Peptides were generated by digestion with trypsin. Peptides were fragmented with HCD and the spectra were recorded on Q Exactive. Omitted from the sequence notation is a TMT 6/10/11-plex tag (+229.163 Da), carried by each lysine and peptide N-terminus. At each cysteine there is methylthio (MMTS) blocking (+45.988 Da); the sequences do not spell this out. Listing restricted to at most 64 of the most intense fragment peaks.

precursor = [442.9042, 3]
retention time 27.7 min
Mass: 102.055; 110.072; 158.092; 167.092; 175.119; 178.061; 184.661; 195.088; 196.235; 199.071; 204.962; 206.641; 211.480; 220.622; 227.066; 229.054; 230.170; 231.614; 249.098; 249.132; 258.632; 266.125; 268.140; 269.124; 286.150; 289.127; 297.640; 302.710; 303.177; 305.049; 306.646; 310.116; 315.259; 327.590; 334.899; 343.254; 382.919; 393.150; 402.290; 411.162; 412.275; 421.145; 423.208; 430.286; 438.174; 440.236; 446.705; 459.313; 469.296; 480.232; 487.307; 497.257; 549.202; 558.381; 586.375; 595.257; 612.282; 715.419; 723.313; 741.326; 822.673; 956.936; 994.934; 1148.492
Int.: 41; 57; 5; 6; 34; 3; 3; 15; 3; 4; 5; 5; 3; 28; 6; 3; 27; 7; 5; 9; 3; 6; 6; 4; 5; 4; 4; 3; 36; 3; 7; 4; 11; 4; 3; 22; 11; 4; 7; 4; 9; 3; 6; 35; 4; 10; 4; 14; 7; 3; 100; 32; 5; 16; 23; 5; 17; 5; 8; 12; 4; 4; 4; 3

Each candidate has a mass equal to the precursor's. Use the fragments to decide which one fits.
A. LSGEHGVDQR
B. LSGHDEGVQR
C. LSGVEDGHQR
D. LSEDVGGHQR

Answer: C
Matched b and y ions stand at 5 for A, 5 for B, 14 for C and 8 for D.

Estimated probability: 99%
Peaks accounted for: 175.119 y1, 303.177 y2, 440.236 y3, 220.622 y3++, 497.257 y4, 249.132 y4++, 612.282 y5, 306.646 y5++, 741.326 y6, 343.254 b1, 430.286 b2, 487.307 b3, 586.375 b4, 715.419 b5, 158.092 y1-NH3, 286.150 y2-NH3, 423.208 y3-NH3, 480.232 y4-NH3, 595.257 y5-NH3, 297.640 y5-H2O++, 723.313 y6-H2O, 412.275 b2-H2O, 469.296 b3-H2O, 315.259 a1, 402.290 a2, 459.313 a3, 558.381 a4, 167.092 internal-GH-CO, 195.088 internal-GH, 266.125 internal-HQ, 310.116 internal-DGH, 438.174 internal-DGHQ, 102.055 Imm-E, 110.072 Imm-H, 230.170 cleaved tag